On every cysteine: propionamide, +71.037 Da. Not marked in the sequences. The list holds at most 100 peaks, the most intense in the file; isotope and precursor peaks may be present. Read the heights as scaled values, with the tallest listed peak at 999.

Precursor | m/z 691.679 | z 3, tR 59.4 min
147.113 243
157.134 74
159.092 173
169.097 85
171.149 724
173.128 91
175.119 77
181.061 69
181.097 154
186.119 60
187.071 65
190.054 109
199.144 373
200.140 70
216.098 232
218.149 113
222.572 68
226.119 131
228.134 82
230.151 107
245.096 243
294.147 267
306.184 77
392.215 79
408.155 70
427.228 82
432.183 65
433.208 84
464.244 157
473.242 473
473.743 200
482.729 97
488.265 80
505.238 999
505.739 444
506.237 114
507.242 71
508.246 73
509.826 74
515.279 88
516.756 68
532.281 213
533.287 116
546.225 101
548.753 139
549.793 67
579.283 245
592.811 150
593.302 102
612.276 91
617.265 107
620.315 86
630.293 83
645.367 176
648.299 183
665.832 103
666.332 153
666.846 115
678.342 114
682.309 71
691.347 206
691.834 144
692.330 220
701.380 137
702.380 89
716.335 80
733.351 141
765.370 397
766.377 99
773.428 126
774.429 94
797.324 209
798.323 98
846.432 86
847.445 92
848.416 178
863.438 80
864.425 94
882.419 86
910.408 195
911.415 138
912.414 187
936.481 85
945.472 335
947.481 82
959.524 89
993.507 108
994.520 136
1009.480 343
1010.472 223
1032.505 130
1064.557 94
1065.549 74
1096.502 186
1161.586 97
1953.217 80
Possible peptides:
* VVSQYSSLLSPM[+15.9949]SVDAVM[+15.9949]K - high, 99%
Elemental formula: C89H149N21O31S2
Share of listed intensity explained: 49%
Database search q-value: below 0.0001
Source protein: T-complex protein 1 subunit delta (CCT4, Q2T9X2)
Position in protein: 178-196
Taxon: Bos taurus
Measured neutral mass: 2072.015 Da
Residues whose order the peaks leave open: S3-L9, D15-V17
Annotation: 505.238: y9(2+) | 171.149: a2 | 473.242: y9-64(2+) | 505.739: y9(2+) isotope | 765.370: y7 | 199.144: b2 | 1009.480: y9 | 945.472: y9-64 | 294.147: y2 | 579.283: y5 | 147.113: y1 | 473.743: y9-64(2+) isotope | 912.414: y8 | 1096.502: y10 | 848.416: y8-64 | 733.351: b7-18 | 548.753: y10(2+) | 701.380: y7-64 | 1032.505: y10-64 | 506.237: y9(2+) 2nd isotope | 678.342: y6 | 230.151: y2-64 | 546.225: PM[+15.9949]SVD internal | 766.377: y7 isotope | 1064.557: b10 | 959.524: b9-18 | 702.380: y7-64 isotope | 515.279: y5-64 | 846.432: b8-18 | 516.756: y10-64(2+)

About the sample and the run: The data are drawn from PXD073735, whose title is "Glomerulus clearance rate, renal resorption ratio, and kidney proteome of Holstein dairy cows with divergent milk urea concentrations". The biological source of the sample is Bos taurus. Sample conditions: strain: German Holstein; material: kidney cortex and medulla; medium: total mixed ration, 15% crude protein. The protein sample was treated with trypsin for digestion. Measurements were performed with Q Exactive HF as the instrument.